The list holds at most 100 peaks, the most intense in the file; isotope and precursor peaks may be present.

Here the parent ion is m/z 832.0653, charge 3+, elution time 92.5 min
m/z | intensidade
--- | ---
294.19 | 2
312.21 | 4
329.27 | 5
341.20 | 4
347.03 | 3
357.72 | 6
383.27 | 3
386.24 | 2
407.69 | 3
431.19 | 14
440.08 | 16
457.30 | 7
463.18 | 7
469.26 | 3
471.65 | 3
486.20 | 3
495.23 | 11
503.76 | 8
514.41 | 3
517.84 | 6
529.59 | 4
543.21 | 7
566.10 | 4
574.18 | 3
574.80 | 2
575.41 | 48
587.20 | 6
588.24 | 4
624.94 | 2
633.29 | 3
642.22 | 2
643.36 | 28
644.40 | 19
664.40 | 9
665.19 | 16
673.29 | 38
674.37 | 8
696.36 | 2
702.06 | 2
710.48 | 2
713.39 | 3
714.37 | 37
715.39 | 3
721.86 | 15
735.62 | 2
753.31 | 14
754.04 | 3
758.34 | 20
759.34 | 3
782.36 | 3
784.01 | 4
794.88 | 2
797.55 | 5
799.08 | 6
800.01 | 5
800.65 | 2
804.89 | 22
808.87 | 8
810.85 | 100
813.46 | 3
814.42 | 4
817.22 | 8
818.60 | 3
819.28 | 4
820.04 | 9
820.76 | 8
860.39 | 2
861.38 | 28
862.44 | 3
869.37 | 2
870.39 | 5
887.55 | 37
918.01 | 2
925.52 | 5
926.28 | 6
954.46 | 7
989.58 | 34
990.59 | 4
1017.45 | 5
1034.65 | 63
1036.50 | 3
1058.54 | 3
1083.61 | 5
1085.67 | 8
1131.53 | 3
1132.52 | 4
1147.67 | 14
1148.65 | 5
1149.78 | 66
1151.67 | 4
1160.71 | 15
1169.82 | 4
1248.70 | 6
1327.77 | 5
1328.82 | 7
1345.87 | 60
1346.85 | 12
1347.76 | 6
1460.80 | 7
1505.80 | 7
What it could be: {"[+229.1629]-VGAGEAM[+15.9949]QC[+57.0215]PTLFENGFGAHR": "secure, 99%"}
Modified residues: a TMT 6/10/11-plex tag on the N-terminus, oxidation on M7 and carbamidomethylation on C9 | Monoisotopic mass: 2493.1732 Da | Mass error: +0.3 ppm | Explained intensity: 59% | Bond coverage: 18 of 20 | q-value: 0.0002 | Protein match: Trehalase (PAPYR_6111, A0ABQ8UFV5) | Location: 844-864 | Organism: Paratrimastix pyriformis | Precursor neutral mass: 2493.174 Da | Order taken from the database: N15-F17
Matched peaks: y2 312.21; y3 383.27; y4 440.08; y7 758.34; y8 887.55; y9 1034.65; y10 1147.67; y11 1248.70; y11^2 624.94; y12 1345.87; y12^2 673.29; y13 1505.80; y13^2 753.31; b1 329.27; b2 386.24; b3 457.30; b4 514.41; b5 643.36; b6 714.37; b7 861.38; b8 989.58; b8^2 495.23; b9 1149.78; b9^2 575.41; b12 1460.80; b20^2 1160.71; y12-H2O^2 664.40; b12-H2O^2 721.86; b6 iso1 715.39; y7 iso1 759.34; b7 iso1 862.44; b8 iso1 990.59; y10 iso1 1148.65; y12 iso1 1346.85

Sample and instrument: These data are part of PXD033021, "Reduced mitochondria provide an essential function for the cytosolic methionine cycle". The biological material was derived from Paratrimastix pyriformis. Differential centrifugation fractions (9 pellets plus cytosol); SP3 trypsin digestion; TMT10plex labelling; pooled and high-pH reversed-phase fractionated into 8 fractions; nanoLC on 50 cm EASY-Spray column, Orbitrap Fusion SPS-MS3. Conditions of this sample: material: cells; tmt channels: differential centrifugation subcellular fractions (LOPIT). Enzymatic digestion was performed using trypsin. Setup: Orbitrap Fusion, CID. Expect fragment mass errors of up to 0.5 m/z.